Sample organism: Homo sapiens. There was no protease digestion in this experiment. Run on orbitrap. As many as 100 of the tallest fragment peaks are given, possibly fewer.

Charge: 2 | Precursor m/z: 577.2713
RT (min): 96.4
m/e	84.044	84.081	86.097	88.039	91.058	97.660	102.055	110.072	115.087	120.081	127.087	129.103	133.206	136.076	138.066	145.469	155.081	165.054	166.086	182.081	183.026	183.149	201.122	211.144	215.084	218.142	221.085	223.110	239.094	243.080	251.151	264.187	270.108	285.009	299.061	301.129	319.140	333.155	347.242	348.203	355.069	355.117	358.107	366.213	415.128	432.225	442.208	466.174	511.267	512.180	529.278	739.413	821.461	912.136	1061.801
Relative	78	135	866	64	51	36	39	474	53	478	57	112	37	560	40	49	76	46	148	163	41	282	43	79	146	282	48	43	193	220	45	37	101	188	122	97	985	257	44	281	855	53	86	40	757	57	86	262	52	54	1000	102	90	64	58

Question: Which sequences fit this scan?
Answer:
- [Gln->pyro-Glu]-QMDGPLPLHY (very high)

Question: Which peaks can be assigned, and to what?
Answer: 182.081: y1 +Y | 319.140: y2 +H | 432.225: y3 +L | 529.278: y4 +P | 739.413: y6 +PL | 243.080: b2 +[Gln->pyro-Glu]-QM | 358.107: b3 +D | 415.128: b4 +G | 512.180: b5 +P | 301.129: y2-H2O | 511.267: y4-H2O | 84.044: a1 | 215.084: a2 | 127.087: internal GP-CO | 155.081: internal GP | 183.149: internal PL-CO | 211.144: internal PL | 251.151: internal LH | 270.108: internal DGP | 348.203: internal PLH | 86.097: L/I immonium | 88.039: D immonium | 110.072: H immonium | 136.076: Y immonium

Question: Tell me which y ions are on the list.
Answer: y1, y2, y3, y4 and y6.

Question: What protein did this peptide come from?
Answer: Sestrin-1 (SESN1, Q9Y6P5), residues 107 to 116.

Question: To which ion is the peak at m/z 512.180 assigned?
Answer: The signal at m/z 512.180 corresponds to b5, namely the first 5 residues (QMDGP), charge 1+.

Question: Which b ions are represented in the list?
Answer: b2, b3, b4 and b5.